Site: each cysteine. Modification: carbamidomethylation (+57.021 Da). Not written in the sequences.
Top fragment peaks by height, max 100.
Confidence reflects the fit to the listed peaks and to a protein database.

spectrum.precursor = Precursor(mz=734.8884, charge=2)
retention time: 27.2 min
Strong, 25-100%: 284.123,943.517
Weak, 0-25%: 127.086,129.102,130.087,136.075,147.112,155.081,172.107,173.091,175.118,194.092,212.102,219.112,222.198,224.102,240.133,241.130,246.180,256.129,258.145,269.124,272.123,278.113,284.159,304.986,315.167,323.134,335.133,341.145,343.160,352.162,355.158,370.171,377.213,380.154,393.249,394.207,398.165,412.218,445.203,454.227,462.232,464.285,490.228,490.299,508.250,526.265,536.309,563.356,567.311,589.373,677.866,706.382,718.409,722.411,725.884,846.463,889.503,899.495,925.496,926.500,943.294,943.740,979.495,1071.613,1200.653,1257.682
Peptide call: GGPGEKPQEVLTTR
Confidence in the match: firm
PTMs: none
Formula: C62H105N19O22
Theoretical neutral mass: 1467.7682 Da
Precursor error: -4.0 ppm
Explained intensity: 75%
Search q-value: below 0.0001
From protein: Nuclear pore complex protein Nup50 (Nup50l, Q3V2K7)
Organism: Mus musculus
Fragment annotation: {"internal-GP-28": 127.086, "internal-GP": 155.081, "y(1)": 175.118, "b(3)-18": 194.092, "b(3)": 212.102, "internal-EK-18": 240.133, "a(4)": 241.130, "internal-EK": 258.145, "b(4)": 269.124, "internal-PGE": 284.123, "internal-GEK": 315.167, "internal-GPGE": 341.145, "internal-PQE": 355.158, "a(5)": 370.171, "y(3)": 377.213, "b(5)-18": 380.154, "b(5)": 398.165, "internal-PGEK": 412.218, "internal-PQEV": 454.227, "y(4)": 490.299, "b(6)-18": 508.250, "b(6)": 526.265, "y(9)(2+)": 536.309, "internal-PQEVL": 567.311, "y(5)": 589.373, "y(12)(2+)": 677.866, "y(13)(2+)": 706.382, "y(6)": 718.409, "prec-18(2+)": 725.884, "y(7)": 846.463, "y(8)-18": 925.496, "y(8)-17": 926.500, "y(8)": 943.517, "y(9)": 1071.613, "y(10)": 1200.653, "y(11)": 1257.682}

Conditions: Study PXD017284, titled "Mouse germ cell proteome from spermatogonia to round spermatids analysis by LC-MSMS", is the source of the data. The sample analysed here came from Mus musculus. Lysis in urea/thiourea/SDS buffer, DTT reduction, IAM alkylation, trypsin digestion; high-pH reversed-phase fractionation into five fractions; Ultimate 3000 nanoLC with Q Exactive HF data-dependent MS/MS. Conditions of this sample: material: male germ cells; time: round spermatids; fraction: fraction 1. The proteins had been digested by trypsin. The instrument was Q Exactive HF, and the fragmentation method was HCD.